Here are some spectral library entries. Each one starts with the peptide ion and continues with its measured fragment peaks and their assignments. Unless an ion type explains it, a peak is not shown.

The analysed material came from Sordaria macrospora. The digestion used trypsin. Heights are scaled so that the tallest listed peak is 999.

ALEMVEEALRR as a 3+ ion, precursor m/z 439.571
102.055	21	imm E
112.087	15	imm R-NH3
157.133	463	a2
175.119	110	y1
185.128	139	b2
201.123	19	int. VE-CO
215.139	28	int. LE-CO
229.118	17	int. VE
233.095	49	int. EM-CO
243.134	28	int. LE
258.174	26	y4^2+
261.090	59	int. EM
322.695	57	y5^2+
387.216	50	y6^2+
498.318	27	y4-NH3
515.341	18	y4
627.355	47	y5-NH3
644.383	21	y5
756.401	92	y6-NH3
773.424	29	y6
855.470	43	y7-NH3
872.489	154	y7
1003.533	401	y8
1114.566	242	y9-H2O
1132.575	999	y9
1245.657	102	y10
ID confidence: 0.99

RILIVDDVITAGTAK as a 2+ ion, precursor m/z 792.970
129.103	294	y1-H2O
130.087	193	y1-NH3
147.113	364	y1
218.150	455	y2
319.199	224	y3
358.211	133	y4-H2O
376.220	384	y4
447.257	248	y5
519.323	139	b9^2+
548.305	378	y6
560.839	261	b10-H2O^2+
569.847	221	b10^2+
595.427	176	b5
596.355	193	b11-H2O^2+
710.456	498	b6
760.458	213	y8
825.484	927	b7
875.484	286	y9
924.552	931	b8
1009.647	174	a9
1037.638	999	b9
1120.676	215	b10-H2O
1138.692	337	b10
1209.725	372	b11
1266.740	439	b12
1349.788	145	b13-H2O
1367.791	333	b13
1410.833	164	y14-H2O
1438.828	337	b14
ID confidence: 0.99

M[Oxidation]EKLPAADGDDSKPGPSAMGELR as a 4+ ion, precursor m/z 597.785
175.119	109	y1
240.134	105	int. PAA
288.082	68	int. DGD
288.203	190	y2
313.149	53	int. GPSA
355.160	102	int. PAAD
375.114	53	int. GDDS
474.267	244	y4
518.265	144	b4
605.303	60	y5
676.346	94	y6
917.437	67	y9
1014.501	999	y10
1229.623	95	y12
1344.661	86	y13
1516.691	63	y15
1631.713	108	y16
ID confidence: 0.98

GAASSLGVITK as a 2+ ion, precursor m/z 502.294
72.081	101	imm V
84.081	41	imm K-NH3
86.097	179	imm L/I
101.072	655	a2
129.066	999	b2
129.103	139	y1-H2O
147.113	157	y1
159.077	178	int. AS
173.129	78	int. SL-CO
200.103	414	b3
201.124	42	int. SL
230.150	64	y2-H2O
248.161	355	y2
269.125	44	b4-H2O
270.181	44	int. LGV
287.135	90	b4
357.213	114	int. SLGV
361.244	280	y3
371.228	48	int. GVIT
460.313	53	y4
517.335	707	y5
630.419	337	y6
717.455	639	y7
804.485	645	y8
857.509	41	y9-H2O
875.522	269	y9
ID confidence: 0.99

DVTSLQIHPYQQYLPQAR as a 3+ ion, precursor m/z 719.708
175.119	40	y1
187.108	901	a2
215.103	273	b2
242.150	60	int. LQ
251.150	38	int. IH
298.141	40	b3-H2O
316.152	46	b3
329.182	49	int. SLQ
379.210	43	int. QIH
385.172	55	b4-H2O
430.228	61	int. TSLQ
454.240	37	y4-NH3
471.267	416	y4
584.351	123	y5
692.350	43	y11-NH3^2+
700.858	40	y11^2+
747.411	167	y6
875.467	101	y7
877.960	48	y14^2+
972.007	66	y16^2+
1003.534	92	y8
1166.590	86	y9
1246.616	53	y10-NH3
1263.644	999	y10
1400.707	199	y11
1624.844	155	y13-NH3
ID confidence: 0.99

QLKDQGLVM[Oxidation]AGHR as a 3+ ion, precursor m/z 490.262
110.070	140	imm H
175.119	335	y1
214.155	114	a2
262.141	114	y5-CH4SO^2+
294.139	196	y5^2+
343.673	224	y6^2+
369.200	513	y3
440.236	939	y4
468.244	116	b4-NH3
523.273	986	y5-CH4SO
587.272	999	y5
614.319	144	y11^2+
622.342	693	y6-CH4SO
653.327	293	b6-NH3
670.352	172	b6
686.339	403	y6
755.445	144	a7
765.422	188	b7-H2O
766.410	240	b7-NH3
783.432	111	b7
864.485	80	b8-H2O
865.474	89	b8-NH3
ID confidence: 0.99